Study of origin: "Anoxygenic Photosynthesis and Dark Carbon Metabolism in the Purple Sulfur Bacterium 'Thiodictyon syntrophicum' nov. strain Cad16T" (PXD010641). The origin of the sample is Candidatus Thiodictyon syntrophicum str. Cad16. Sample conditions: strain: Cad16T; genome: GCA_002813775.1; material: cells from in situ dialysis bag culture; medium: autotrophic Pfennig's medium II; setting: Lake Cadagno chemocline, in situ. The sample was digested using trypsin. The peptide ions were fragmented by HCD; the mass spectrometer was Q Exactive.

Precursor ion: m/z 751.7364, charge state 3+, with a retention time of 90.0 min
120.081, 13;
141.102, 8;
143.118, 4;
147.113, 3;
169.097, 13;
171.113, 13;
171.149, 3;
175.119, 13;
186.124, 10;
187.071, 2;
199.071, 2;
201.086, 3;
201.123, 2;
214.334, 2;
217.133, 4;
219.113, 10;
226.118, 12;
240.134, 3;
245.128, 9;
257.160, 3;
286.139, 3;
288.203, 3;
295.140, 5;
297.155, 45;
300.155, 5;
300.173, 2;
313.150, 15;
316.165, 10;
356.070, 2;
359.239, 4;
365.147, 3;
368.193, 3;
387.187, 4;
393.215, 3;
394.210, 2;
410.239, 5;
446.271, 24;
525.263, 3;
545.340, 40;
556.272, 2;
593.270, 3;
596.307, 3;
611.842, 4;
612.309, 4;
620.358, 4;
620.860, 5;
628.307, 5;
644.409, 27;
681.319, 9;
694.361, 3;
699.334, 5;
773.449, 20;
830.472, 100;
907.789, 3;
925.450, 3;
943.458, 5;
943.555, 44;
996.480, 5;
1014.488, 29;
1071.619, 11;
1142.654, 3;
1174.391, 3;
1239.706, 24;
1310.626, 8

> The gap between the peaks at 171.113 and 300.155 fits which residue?
Gap of 129.042 observed, consistent with residue mass 129.043 for glutamate (E).

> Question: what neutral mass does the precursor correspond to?
First m/z − 1.00728, then × 3: 2252.187 Da.

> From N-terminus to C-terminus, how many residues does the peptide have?
Its length is 22 residues.

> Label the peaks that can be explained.
175.119: y1, 288.203: y2, 359.239: y3, 446.271: y4, 545.340: y5, 644.409: y6, 773.449: y7, 830.472: y8, 943.555: y9, 1071.619: y10, 1142.654: y11, 1239.706: y12, 620.358: y12 2+, 171.113: b2, 300.155: b3, 387.187: b4, 699.334: b7, 943.458: b9, 1014.488: b10, 1310.626: b13, 611.842: y12-NH3 2+, 681.319: b7-H2O, 925.450: b9-H2O, 996.480: b10-H2O, 143.118: a2, 141.102: int. AP-CO, 169.097: int. AP, 187.071: int. GE, 201.086: int. AE, 217.133: int. PF-CO, 219.113: int. FA, 226.118: int. PQ, 240.134: int. APA, 245.128: int. PF, 286.139: int. GEV, 295.140: int. SPQ-H2O, 297.155: int. PAQ, 313.150: int. SPQ, 316.165: int. PFA, 368.193: int. APAQ, 410.239: int. PAQL, 596.307: int. PAQLGE, 612.309: int. PFAPAQ, 628.307: int. PQSPFA, 120.081: imm. F, 620.860: y12 2+ 13C

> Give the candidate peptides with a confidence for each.
1. VAESPQSPFAPAQLGEVVSAIR | 99%

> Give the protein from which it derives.
Class V aminotransferase (THSYN_23405, A0A2K8UDD4), residues 109 to 130.

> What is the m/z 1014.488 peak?
The identity of the m/z 1014.488 peak is b10: the first 10 residues (VAESPQSPFA), charge 1+.